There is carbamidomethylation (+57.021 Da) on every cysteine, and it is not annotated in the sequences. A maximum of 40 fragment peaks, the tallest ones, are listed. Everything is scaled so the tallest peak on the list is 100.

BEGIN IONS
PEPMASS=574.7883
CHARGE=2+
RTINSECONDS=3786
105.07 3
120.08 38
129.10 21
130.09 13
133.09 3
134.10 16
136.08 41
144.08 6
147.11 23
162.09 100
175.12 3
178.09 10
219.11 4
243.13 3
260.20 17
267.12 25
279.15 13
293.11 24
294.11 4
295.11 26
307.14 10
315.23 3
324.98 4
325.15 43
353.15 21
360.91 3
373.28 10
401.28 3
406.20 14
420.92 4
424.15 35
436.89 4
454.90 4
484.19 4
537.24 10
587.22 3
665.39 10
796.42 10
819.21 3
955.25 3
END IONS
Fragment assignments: 162.09 a1, 325.15 a2, 136.08 immonium Y, 120.08 immonium F, 424.15 internal MYE, 295.11 internal YM, 267.12 internal YM-CO, 293.11 internal YE, 147.11 y1, 353.15 b2, 129.10 y1-H2O, 260.20 y2, 406.20 internal YEI, 130.09 y1-NH3, 665.39 y5, 796.42 y6, 537.24 internal MYEI, 373.28 y3, 484.19 b3, 243.13 internal EI, 587.22 internal YMYE
Best match: (+42.01)-FYMYEILK (0.50); else (+42.01)-FYMYELLK (0.50)
Mass alone cannot separate the I and L versions.

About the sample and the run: The sample originates from Homo sapiens. Sample details: material: ejaculated spermatozoa. Cleavage enzyme: trypsin. Fragmentation method: HCD.